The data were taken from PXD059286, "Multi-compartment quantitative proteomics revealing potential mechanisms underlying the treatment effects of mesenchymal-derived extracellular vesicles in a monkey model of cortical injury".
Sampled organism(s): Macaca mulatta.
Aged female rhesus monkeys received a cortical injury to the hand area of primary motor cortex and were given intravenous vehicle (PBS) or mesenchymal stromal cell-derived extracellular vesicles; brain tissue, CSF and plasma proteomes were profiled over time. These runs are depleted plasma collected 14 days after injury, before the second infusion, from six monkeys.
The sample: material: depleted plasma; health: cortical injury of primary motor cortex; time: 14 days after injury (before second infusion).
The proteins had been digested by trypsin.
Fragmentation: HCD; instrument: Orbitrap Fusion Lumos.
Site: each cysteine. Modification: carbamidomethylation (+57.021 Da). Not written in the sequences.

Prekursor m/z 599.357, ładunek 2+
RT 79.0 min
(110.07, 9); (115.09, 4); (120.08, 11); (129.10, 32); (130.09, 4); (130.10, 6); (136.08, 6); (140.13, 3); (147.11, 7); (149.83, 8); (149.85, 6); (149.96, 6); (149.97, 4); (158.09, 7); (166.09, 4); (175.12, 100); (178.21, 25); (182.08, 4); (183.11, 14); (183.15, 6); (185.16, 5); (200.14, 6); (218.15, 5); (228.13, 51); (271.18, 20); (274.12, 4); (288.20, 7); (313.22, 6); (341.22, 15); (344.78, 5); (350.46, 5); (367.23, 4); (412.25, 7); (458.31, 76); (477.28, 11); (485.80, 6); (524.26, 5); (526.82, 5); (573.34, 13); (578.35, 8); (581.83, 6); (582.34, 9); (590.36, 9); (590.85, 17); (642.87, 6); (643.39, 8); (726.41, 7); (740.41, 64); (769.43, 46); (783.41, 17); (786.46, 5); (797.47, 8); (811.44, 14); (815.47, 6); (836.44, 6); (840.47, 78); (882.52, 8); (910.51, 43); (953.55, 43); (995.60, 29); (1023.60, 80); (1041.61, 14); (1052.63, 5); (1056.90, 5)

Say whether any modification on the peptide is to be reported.
No, none.

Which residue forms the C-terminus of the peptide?
Arginine (R).

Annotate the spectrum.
{"175.12": "y1", "288.20": "y2", "458.31": "y4", "573.34": "y5", "786.46": "y7", "485.80": "y9(2+)", "228.13": "b3", "341.22": "b4", "412.25": "b5", "740.41": "b8", "811.44": "b9", "910.51": "b10", "1023.60": "b11", "158.09": "y1-17", "271.18": "y2-17", "769.43": "y7-17", "840.47": "y8-17", "953.55": "y9-17", "477.28": "y9-17(2+)", "1052.63": "y10-17", "526.82": "y10-17(2+)", "200.14": "a3", "313.22": "a4", "995.60": "a11", "590.36": "p-18(2+)", "590.85": "p-17(2+)"}

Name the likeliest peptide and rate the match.
GAVLAGRDAVLR [99%]

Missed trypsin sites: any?
Yes; the enzyme missed 1, after R7.

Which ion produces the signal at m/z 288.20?
m/z 288.20 is y2: the last 2 residues (LR), charge 1+.

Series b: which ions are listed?
b3, b4, b5, b8, b9, b10 and b11.